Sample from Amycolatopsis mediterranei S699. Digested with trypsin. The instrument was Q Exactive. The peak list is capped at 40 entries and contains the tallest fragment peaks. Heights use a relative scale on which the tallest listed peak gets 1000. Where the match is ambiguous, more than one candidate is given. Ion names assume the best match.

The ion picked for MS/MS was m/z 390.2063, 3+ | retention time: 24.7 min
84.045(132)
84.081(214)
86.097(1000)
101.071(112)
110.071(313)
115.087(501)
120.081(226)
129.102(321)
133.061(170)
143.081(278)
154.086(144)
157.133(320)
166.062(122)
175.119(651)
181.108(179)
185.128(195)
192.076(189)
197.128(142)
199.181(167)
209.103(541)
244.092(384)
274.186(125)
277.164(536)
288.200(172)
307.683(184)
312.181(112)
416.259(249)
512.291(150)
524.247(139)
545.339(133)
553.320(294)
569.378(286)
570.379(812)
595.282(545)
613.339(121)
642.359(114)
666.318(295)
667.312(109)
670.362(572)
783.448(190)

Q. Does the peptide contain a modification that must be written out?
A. No reportable modification.

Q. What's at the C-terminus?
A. The residue is arginine (R).

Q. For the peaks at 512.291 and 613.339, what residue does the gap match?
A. The distance between the peaks is 101.048, which fits the residue mass of threonine (T), 101.048.

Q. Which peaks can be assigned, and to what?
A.
immonium Q-NH3 84.05
immonium L/I 86.10
immonium Q 101.07
immonium H 110.07
a2 115.09
b2 143.08
y1 175.12
y2 312.18
y4 512.29
y5 613.34
y6 670.36
y7 783.45

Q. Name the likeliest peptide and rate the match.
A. AADQIGTTVHR, probability 99%

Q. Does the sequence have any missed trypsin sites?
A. Zero missed sites.

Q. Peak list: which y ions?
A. y1, y2, y4, y5, y6 and y7.

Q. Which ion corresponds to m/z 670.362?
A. The peak at m/z 670.362 comes from y6, that is, the last 6 residues (GTTVHR), charge 1+.